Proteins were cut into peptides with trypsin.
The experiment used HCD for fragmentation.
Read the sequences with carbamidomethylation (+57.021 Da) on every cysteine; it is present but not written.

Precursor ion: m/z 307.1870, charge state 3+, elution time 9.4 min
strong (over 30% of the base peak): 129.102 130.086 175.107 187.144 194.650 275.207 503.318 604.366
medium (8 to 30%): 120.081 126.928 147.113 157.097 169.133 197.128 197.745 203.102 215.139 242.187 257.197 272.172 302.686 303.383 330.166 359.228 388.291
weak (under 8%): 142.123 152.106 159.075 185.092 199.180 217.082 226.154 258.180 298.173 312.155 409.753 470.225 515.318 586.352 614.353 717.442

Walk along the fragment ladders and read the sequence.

Precursor m/z = 307.1870, charge = 3+, neutral mass = 918.539 Da.

y ladder from the C-terminus, baseline water + proton = 19.018:
y1 147.113: +128.095 = K
y2 275.207: +128.094 = K
y3 388.291: +113.084 = L/I
y4 503.318: +115.027 = D
y5 604.366: +101.048 = T
From the last y ion to the intact peptide (MH+): 315.18 = a gap that this step does not resolve

Together the steps give [315.18 Da]TDLKK, with each open stretch written as its mass. Leu and Ile weigh the same, so both are written L.

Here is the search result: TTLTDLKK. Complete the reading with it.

TTL accounts for the 315.18 gap (calc. 315.179).
Calculated mass 918.539 Da; observed 918.539 Da.

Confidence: 99%
Labelled peaks: 129.102 y_1-H2O, 130.086 y_1-NH3, 147.113 y_1, 175.107 a_2, 185.092 b_2-H2O, 187.144 TL-CO internal, 194.650 y_3 2+, 197.128 TL-H2O internal, 203.102 b_2, 215.139 TL internal, 217.082 TD internal, 242.187 LK internal, 257.197 y_2-H2O, 258.180 y_2-NH3, 275.207 y_2, 298.173 b_3-H2O, 302.686 y_5 2+, 312.155 LTD-H2O internal, 330.166 LTD internal, 359.228 y_6 2+, 388.291 y_3, 409.753 y_7 2+, 503.318 y_4, 586.352 y_5-H2O, 604.366 y_5